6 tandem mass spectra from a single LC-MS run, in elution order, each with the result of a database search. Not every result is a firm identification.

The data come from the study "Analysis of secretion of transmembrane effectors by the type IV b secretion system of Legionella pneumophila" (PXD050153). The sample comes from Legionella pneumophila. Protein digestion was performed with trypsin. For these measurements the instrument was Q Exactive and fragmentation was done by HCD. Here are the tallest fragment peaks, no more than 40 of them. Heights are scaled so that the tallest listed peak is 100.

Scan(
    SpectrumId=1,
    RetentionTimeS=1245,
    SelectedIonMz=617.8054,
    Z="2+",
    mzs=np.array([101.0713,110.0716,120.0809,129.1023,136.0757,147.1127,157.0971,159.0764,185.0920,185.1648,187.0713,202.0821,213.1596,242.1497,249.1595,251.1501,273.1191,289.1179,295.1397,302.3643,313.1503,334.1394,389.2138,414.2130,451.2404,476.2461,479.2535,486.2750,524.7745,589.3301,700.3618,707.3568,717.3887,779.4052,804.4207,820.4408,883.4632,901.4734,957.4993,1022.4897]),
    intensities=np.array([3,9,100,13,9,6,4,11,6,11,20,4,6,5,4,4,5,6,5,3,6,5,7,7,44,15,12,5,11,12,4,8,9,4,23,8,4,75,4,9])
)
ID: DAFPSQLSGGQK (near certain, 99%)
Explained peaks:
  101.07 imm(Q)
  120.08 imm(F)
  129.10 y1-H2O
  147.11 y1
  157.10 int(PS-CO)
  159.08 a2
  185.09 int(PS)
  187.07 b2
  202.08 int(SGG)
  242.15 int(QL)
  295.14 int(PSQ-H2O)
  313.15 int(PSQ)
  334.14 b3
  389.21 y4
  451.24 y9++
  476.25 y5
  524.77 y10++
  589.33 y6
  700.36 y7-NH3
  717.39 y7
  804.42 y8
  883.46 y9-H2O
  901.47 y9

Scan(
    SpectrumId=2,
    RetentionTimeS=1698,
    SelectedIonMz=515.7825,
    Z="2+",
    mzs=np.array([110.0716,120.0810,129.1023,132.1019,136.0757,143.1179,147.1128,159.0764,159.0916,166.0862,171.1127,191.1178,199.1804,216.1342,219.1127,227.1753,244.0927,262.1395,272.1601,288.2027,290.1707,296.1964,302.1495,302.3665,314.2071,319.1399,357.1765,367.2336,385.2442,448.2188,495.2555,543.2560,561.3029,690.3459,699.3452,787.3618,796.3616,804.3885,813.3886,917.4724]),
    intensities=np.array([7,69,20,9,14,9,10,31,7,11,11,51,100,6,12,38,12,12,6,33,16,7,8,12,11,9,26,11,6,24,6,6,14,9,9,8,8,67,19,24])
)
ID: IINELWDK (near certain, 99%)
Explained peaks:
  129.10 y1-H2O
  147.11 y1
  159.09 imm(W)
  199.18 a2
  227.18 b2
  244.09 int(NE)
  262.14 y2
  357.18 int(INE)
  448.22 y3
  543.26 int(NELW)
  561.30 y4
  690.35 y5
  787.36 y6-NH3
  804.39 y6
  917.47 y7

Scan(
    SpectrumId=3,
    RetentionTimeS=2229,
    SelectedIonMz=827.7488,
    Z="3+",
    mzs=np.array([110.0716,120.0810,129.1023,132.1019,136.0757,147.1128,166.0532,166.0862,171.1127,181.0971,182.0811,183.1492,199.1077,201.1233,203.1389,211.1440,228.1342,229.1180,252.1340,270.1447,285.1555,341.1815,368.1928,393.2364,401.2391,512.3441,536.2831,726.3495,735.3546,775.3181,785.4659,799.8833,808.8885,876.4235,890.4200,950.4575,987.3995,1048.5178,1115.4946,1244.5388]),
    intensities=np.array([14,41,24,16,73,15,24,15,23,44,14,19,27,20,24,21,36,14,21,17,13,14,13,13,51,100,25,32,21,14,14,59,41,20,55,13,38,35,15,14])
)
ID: LNGTPVMQVALLEKPDYC[+57.0215]NYR (very likely, 90%)
Explained peaks:
  136.08 imm(Y)
  228.13 b2
  285.16 b3
  341.18 int(KPD)
  368.19 b4-H2O
  775.32 y5
  876.42 y14-NH3++
  950.46 y15++
  987.40 y7
  1048.52 y17++
  1115.49 y8
  1244.54 y9

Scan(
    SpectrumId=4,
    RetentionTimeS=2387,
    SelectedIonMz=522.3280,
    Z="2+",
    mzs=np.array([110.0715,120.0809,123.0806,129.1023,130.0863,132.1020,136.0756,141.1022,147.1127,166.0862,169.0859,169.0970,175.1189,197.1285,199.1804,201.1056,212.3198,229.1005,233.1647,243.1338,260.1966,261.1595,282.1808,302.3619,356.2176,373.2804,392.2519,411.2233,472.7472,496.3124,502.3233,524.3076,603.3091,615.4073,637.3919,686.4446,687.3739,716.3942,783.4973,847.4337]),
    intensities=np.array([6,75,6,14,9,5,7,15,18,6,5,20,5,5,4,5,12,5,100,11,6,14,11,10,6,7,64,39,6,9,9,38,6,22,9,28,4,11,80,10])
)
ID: FIPAIEIIK (near certain, 99%)
Explained peaks:
  120.08 imm(F)
  129.10 y1-H2O
  130.09 y1-NH3
  141.10 int(PA-CO)
  147.11 y1
  169.10 int(PA)
  233.16 a2
  243.13 int(IE)
  260.20 y2
  261.16 b2
  282.18 int(IPA)
  356.22 int(IEI)
  373.28 y3
  392.25 y7++
  411.22 int(PAIE)
  502.32 y4
  524.31 int(PAIEI)
  615.41 y5
  637.39 int(PAIEII)
  686.44 y6
  783.50 y7

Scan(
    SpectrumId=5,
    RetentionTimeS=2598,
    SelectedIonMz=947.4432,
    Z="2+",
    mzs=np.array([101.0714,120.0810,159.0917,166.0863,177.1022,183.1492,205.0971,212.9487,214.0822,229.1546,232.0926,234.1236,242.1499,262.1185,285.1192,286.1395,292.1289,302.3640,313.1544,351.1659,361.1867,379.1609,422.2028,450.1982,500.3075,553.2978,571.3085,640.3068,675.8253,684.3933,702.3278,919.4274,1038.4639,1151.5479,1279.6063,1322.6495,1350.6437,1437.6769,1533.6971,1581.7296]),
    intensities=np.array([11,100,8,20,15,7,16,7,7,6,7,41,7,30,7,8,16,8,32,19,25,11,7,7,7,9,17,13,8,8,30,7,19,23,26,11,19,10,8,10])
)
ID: unassigned

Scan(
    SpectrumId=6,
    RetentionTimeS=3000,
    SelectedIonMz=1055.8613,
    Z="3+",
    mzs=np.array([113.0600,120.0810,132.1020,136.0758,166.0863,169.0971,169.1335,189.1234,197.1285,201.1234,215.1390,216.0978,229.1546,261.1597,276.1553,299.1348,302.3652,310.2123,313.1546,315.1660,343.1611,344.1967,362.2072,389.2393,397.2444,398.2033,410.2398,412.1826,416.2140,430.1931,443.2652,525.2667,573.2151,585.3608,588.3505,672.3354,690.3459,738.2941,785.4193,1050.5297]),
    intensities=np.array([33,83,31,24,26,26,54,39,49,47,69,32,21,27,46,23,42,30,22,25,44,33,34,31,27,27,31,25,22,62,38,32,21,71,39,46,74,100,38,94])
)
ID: no peptide assigned